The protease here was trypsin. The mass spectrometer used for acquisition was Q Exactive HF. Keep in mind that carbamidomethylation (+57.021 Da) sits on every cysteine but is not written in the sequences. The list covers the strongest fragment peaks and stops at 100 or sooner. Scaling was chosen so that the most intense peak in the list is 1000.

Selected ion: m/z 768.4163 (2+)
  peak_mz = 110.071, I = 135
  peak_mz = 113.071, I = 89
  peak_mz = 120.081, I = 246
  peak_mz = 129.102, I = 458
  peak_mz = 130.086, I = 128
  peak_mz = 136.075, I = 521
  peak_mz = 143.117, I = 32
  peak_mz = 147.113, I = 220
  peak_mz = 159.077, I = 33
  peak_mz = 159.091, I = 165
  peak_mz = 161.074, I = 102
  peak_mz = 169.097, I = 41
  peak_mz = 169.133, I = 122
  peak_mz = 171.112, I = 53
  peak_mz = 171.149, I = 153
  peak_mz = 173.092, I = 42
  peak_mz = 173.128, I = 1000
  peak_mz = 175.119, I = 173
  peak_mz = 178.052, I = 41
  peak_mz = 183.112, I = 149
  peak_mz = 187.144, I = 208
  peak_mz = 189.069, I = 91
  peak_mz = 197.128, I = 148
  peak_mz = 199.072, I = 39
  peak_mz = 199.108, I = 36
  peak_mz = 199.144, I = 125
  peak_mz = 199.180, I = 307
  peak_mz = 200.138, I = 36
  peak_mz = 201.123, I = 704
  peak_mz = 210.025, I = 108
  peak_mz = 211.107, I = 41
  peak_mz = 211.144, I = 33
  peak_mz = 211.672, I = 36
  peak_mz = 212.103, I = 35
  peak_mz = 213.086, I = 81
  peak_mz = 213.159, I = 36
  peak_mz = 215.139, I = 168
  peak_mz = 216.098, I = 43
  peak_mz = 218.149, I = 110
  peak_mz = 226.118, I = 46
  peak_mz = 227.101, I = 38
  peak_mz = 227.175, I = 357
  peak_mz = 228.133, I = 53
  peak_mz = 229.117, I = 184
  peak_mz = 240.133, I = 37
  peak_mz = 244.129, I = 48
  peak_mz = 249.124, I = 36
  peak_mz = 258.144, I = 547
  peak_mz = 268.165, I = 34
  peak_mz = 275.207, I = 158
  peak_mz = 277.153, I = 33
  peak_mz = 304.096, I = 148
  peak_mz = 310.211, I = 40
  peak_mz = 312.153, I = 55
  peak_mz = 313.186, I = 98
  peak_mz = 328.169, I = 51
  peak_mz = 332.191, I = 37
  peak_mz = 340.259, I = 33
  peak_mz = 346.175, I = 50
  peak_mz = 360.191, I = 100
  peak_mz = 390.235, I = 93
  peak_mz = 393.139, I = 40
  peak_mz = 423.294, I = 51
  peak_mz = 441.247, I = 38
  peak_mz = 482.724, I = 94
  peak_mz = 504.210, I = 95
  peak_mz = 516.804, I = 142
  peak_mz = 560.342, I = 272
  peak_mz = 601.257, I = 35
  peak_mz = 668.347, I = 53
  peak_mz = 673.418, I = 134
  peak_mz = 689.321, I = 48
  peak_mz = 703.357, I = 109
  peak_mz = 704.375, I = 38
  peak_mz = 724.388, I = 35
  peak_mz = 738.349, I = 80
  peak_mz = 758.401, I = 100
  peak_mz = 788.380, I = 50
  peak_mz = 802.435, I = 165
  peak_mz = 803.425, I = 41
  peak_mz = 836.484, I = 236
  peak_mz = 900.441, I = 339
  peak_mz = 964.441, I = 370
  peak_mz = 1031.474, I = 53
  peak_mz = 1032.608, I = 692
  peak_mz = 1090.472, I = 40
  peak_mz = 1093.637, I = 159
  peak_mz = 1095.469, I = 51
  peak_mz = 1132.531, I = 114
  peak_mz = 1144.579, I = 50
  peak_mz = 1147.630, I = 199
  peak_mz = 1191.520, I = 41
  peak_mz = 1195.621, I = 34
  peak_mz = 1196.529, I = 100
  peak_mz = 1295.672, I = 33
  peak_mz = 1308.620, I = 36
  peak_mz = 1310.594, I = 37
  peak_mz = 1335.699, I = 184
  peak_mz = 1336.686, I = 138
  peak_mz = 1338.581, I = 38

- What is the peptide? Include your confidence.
  SLGMDPVYLGIDKK
Conf.: fairly confident, 90%

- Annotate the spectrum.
  173.128: a2; 201.123: b2; 1032.608: y9; 258.144: b3; 136.075: imm Y; 129.102: y1-H2O; 560.342: y5; 836.484: y7; 147.113: y1; 1147.630: y10; 229.117: int ID; 1335.699: y12; 275.207: y2; 183.112: b2-H2O; 304.096: int GMD; 197.128: int PV; 516.804: y9++; 673.418: y6; 130.086: y1-NH3; 169.133: int PV-CO; 161.074: int GM-CO; 360.191: int PVY; 504.210: b5; 390.235: y3; 189.069: int GM; 213.086: int DP; 312.153: int DPV; 171.112: int LG; 668.347: y12++; 244.129: int DK; 240.133: b3-H2O; 601.257: b6; 277.153: int YL; 143.117: int LG-CO

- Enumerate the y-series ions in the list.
  y1, y2, y3, y5, y6, y7, y9, y10 and y12.

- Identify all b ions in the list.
  b2, b3, b5 and b6.